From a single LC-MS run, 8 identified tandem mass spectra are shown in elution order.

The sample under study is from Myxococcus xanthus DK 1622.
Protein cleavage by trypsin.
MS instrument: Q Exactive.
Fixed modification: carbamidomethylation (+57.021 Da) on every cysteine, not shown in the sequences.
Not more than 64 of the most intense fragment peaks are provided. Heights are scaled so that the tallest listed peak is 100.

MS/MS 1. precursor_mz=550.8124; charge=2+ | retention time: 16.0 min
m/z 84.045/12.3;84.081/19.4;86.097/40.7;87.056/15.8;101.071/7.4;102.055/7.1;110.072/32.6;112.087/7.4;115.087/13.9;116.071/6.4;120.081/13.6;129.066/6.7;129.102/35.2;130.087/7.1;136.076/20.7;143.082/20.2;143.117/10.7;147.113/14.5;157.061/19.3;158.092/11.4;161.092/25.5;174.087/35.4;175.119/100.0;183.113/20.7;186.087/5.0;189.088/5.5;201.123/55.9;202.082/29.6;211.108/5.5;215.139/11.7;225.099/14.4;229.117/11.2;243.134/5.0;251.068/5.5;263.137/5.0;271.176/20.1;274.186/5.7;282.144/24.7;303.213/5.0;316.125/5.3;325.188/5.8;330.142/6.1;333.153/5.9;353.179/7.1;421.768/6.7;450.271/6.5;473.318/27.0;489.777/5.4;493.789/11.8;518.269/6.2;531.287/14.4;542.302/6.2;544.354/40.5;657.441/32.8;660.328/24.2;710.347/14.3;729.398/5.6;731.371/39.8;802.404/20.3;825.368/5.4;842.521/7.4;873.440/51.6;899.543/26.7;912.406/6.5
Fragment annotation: 175.119 [y1] | 303.213 [y2] | 473.318 [y4] | 544.354 [y5] | 657.441 [y6] | 842.521 [y8] | 421.768 [y8++] | 899.543 [y9] | 450.271 [y9++] | 493.789 [y10++] | 202.082 [b2] | 316.125 [b4] | 158.092 [y1-NH3] | 87.056 [a1] | 174.087 [a2] | 542.302 [parent-NH3++] | 330.142 [int(SGGQ)] | 84.045 [imm. Q-NH3] | 84.081 [imm. K-NH3] | 86.097 [imm. L/I] | 101.071 [imm. Q] | 112.087 [imm. R-NH3]
Candidate peptides: {"NSGGQLAGLKR": "very high"}
Modifications: none
Molecular formula: C45H81N17O15
Calculated mass: 1099.6098 Da
Mass error: +0.4 ppm
Protein match: Dipeptidyl-peptidase (MXAN_2498, Q1D9F6)
Probably co-isolated: EVAAAEQEVR, 2+, precursor 551.28. Ions: 229.117 [b2] | 274.186 [y2] | 531.287 [y4] | 660.328 [y5] | 731.371 [y6] | 802.404 [y7] | 873.440 [y8]

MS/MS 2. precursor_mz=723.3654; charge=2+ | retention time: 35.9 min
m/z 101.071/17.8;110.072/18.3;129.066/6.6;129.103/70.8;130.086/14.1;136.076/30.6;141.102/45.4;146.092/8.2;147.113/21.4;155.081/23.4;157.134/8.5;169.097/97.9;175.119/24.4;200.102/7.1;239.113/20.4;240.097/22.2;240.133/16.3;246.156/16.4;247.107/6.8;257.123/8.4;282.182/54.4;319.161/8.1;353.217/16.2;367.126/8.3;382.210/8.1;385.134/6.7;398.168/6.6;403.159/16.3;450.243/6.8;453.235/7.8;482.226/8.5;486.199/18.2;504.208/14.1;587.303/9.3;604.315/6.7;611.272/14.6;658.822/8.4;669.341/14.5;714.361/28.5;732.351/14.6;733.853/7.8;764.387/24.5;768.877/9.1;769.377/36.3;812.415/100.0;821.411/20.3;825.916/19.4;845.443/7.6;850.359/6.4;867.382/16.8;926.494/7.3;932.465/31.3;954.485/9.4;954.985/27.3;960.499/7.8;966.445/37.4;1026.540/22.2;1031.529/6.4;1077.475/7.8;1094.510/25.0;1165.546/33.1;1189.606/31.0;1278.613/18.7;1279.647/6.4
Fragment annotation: 175.119 [y1] | 246.156 [y2] | 450.243 [y4] | 587.303 [y5] | 812.415 [y7] | 1026.540 [y9] | 1189.606 [y10] | 257.123 [b2] | 239.113 [b2-H2O] | 240.097 [b2-NH3] | 403.159 [b3-NH3] | 504.208 [b4-NH3] | 101.071 [a1] | 714.361 [parent-H2O++] | 110.072 [imm. H] | 136.076 [imm. Y]
Candidate peptides: {"QQYTLPQHGFAR": "very high"}
Modifications: none
Molecular formula: C65H96N20O18
Calculated mass: 1444.7211 Da
Mass error: -3.4 ppm
Protein match: Aldose 1-epimerase family protein (MXAN_5892, Q1CZZ4)

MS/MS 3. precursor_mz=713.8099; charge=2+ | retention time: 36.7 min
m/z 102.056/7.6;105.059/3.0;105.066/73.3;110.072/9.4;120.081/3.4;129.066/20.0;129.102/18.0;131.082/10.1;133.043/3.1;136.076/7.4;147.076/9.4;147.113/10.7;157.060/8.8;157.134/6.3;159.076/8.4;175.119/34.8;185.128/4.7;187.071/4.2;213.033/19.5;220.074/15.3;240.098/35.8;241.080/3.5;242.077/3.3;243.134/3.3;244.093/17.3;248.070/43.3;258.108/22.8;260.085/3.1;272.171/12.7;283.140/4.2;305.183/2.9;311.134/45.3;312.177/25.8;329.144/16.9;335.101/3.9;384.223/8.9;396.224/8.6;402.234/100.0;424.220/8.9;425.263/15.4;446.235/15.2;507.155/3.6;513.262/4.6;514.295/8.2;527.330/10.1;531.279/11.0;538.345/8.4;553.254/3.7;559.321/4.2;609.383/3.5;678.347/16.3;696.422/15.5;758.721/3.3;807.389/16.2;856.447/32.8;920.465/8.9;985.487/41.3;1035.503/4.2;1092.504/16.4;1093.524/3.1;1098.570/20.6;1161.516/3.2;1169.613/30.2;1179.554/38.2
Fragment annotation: 147.113 [y1] | 305.183 [y3] | 402.234 [y4] | 531.279 [y5] | 678.347 [y6] | 807.389 [y7] | 920.465 [y8] | 1035.503 [y9] | 1179.554 [y11] | 248.070 [b2] | 335.101 [b3] | 507.155 [b5] | 129.102 [y1-H2O] | 384.223 [y4-H2O] | 513.262 [y5-H2O] | 220.074 [a2] | 102.056 [imm. E] | 120.081 [imm. F] | 133.043 [imm. C(cam)]
Candidate peptides: {"SCSGDLEFEPGTK": "very high"}
Modifications: only the fixed ones
Molecular formula: C59H91N15O24S
Calculated mass: 1425.6082 Da
Mass error: -2.1 ppm
Protein match: Beta-lactamase (MXAN_2364, Q1D9T9)
Probably co-isolated: EQALECSALIHR, 2+, precursor 713.86. Ions: 175.119 [y1] | 258.108 [b2] | 312.177 [y2] | 329.144 [b3] | 425.263 [y3] | 538.345 [y4] | 609.383 [y5] | 856.447 [y7] | 985.487 [y8] | 1098.570 [y9] | 1169.613 [y10]

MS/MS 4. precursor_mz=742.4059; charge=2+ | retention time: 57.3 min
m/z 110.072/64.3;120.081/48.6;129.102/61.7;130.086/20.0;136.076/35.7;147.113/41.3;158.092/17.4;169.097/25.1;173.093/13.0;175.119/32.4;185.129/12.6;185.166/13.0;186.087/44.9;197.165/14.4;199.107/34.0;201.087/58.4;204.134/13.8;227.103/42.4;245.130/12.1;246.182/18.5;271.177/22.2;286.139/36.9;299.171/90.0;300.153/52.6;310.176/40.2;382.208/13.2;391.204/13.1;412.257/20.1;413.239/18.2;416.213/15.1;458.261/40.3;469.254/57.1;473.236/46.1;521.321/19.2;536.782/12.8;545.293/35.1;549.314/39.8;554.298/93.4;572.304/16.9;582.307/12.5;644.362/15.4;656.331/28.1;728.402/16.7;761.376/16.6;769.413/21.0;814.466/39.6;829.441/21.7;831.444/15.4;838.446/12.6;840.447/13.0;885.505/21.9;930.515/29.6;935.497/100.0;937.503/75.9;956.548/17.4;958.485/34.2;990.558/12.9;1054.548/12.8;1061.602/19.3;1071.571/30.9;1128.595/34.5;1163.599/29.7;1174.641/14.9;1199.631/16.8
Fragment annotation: 147.113 [y1] | 310.176 [y2] | 554.298 [y4] | 838.446 [y7] | 935.497 [y8] | 536.782 [y9++] | 186.087 [b2] | 299.171 [b3] | 412.257 [b4] | 549.314 [b5] | 831.444 [b8] | 930.515 [b9] | 1174.641 [b11] | 129.102 [y1-H2O] | 130.086 [y1-NH3] | 158.092 [a2] | 271.177 [a3] | 521.321 [a5] | 382.208 [int(PGQV)] | 110.072 [imm. H] | 120.081 [imm. F] | 136.076 [imm. Y]
Candidate peptides: {"NALLHPGQVPFYK": "very high"}
Modifications: none
Molecular formula: C71H106N18O17
Calculated mass: 1482.7983 Da
Mass error: -0.7 ppm
Protein match: Alpha-2-macroglobulin (MXAN_2974, Q1D840)

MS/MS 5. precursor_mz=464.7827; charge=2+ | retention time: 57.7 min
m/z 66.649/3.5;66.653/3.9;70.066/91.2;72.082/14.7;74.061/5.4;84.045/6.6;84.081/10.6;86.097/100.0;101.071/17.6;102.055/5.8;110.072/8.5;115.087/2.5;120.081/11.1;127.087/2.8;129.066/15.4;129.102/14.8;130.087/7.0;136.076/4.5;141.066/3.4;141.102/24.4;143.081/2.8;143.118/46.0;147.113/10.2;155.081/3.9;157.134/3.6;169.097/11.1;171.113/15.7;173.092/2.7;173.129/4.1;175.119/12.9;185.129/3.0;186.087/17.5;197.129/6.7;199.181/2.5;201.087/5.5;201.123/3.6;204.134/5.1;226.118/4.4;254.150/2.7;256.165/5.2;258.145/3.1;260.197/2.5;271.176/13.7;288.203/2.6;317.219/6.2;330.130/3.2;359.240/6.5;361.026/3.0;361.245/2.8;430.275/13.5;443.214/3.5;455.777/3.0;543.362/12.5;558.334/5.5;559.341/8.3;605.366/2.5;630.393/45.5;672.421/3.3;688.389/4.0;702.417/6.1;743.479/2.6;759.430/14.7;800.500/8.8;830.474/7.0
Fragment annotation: 175.119 [y1] | 288.203 [y2] | 359.240 [y3] | 430.275 [y4] | 543.362 [y5] | 630.393 [y6] | 743.479 [y7] | 800.500 [y8] | 129.066 [b2] | 186.087 [b3] | 271.176 [y2-NH3] | 101.071 [a2] | 455.777 [parent-H2O++] | 256.165 [int(LAA)] | 258.145 [int(GLS)] | 86.097 [imm. L/I]
Candidate peptides: {"GAGLSLAALR": "very high"}
Modifications: none
Molecular formula: C40H73N13O12
Calculated mass: 927.5502 Da
Mass error: +0.7 ppm
Protein match: histidine kinase (mrpA, Q1D246)
Probably co-isolated: GLAEEILGK, 2+, precursor 465.27. Ions: 147.113 [y1] | 171.113 [b2] | 204.134 [y2] | 317.219 [y3] | 559.341 [y5] | 688.389 [y6] | 759.430 [y7]

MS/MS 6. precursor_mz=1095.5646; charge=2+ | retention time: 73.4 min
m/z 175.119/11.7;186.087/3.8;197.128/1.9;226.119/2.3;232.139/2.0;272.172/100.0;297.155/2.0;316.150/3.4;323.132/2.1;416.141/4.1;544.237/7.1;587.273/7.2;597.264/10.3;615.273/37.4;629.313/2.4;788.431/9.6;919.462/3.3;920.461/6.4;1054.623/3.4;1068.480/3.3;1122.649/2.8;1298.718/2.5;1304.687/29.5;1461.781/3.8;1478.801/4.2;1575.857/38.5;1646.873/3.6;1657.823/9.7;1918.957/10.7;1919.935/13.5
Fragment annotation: 175.119 [y1] | 272.172 [y2] | 1122.649 [y10] | 1478.801 [y14] | 1575.857 [y15] | 788.431 [y15++] | 186.087 [b2] | 416.141 [b4] | 544.237 [b5] | 615.273 [b6] | 1068.480 [b11] | 1918.957 [b19] | 1461.781 [y14-NH3] | 597.264 [b6-H2O] | 197.128 [int(PV)] | 226.119 [int(PAG)]
Candidate peptides: {"GQDDKAPPAGMPVELVVVDPR": "high"}
Modifications: none
Molecular formula: C95H156N26O31S
Calculated mass: 2189.1151 Da
Mass error: -0.2 ppm
Protein match: Alpha-2-macroglobulin (MXAN_2417, Q1D9N6)

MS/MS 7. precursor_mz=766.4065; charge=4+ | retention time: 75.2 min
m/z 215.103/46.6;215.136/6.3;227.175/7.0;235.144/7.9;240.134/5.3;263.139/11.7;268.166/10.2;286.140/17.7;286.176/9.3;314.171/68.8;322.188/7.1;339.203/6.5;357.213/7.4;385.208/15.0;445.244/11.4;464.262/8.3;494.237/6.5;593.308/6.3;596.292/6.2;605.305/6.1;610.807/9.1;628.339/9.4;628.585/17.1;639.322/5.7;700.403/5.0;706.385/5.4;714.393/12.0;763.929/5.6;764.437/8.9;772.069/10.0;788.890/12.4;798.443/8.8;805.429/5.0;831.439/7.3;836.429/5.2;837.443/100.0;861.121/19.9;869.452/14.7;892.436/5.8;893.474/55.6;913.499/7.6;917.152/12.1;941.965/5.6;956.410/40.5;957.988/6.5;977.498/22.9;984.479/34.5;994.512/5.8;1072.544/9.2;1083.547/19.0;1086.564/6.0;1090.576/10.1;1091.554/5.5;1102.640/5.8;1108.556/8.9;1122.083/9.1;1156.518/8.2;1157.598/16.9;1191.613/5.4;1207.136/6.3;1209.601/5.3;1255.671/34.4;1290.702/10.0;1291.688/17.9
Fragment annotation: 322.188 [y2] | 464.262 [y4] | 593.308 [y5] | 706.385 [y6] | 869.452 [y7] | 984.479 [y8] | 1083.547 [y9] | 610.807 [y10++] | 639.322 [y11++] | 788.890 [y14++] | 957.988 [y18++] | 1086.564 [y20++] | 1122.083 [y21++] | 1157.598 [y22++] | 772.069 [y22+++] | 1207.136 [y23++] | 1255.671 [y24++] | 837.443 [y24+++] | 861.121 [y25+++] | 893.474 [y26+++] | 917.152 [y27+++] | 215.103 [b2] | 314.171 [b3] | 385.208 [b4] | 913.499 [b20-NH3++] | 286.176 [a3] | 357.213 [a4] | 240.134 [int(APA)] | 268.166 [int(VAP)] | 286.140 [int(DVA)] | 339.203 [int(VAPA)] | 494.237 [int(PTTGH)]
Candidate peptides: {"VDVAPAPVAATRPGLAPTTGHVDYLEAAFR": "very high"}
Modifications: none
Molecular formula: C138H216N38O41
Calculated mass: 3061.5985 Da
Mass error: -0.5 ppm
Protein match: Uncharacterized protein (MXAN_3025, Q1D7Y9)
Probably co-isolated: IITHPNFNGNTLDNDIM[Oxidation]LIK, 3+, precursor 767.06. Ions: 227.175 [b2] | 977.498 [y8] | 994.512 [b9] | 1090.576 [y9] | 1108.556 [b10] | 1209.601 [b11]

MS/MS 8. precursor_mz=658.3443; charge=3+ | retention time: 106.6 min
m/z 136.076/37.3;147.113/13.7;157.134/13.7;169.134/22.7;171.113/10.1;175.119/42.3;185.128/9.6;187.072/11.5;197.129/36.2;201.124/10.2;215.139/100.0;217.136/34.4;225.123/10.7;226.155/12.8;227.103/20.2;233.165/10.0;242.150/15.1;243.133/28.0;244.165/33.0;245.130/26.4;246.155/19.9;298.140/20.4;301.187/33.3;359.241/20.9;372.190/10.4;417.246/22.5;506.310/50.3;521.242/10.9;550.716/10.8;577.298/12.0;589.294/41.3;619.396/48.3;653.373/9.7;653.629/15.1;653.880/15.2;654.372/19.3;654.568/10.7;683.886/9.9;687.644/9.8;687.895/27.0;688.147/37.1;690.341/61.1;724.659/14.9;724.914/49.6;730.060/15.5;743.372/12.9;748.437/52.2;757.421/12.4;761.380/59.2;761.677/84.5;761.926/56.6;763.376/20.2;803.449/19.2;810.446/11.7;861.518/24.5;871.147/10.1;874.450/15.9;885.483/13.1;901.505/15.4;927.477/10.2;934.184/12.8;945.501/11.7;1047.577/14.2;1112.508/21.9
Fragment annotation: 175.119 [y1] | 246.155 [y2] | 359.241 [y3] | 506.310 [y4] | 619.396 [y5] | 748.437 [y6] | 861.518 [y7] | 1047.577 [y9] | 763.376 [b6] | 1112.508 [b9] | 521.242 [int(PFFE)] | 136.076 [imm. Y]
Candidate peptides: {"KNPFFEYGELELFLAR": "very high"}
Modifications: none
Molecular formula: C95H137N21O25
Calculated mass: 1972.0094 Da
Mass error: +0.8 ppm
Protein match: N-acetyltransferase domain-containing protein (MXAN_3747, Q1D5Z4)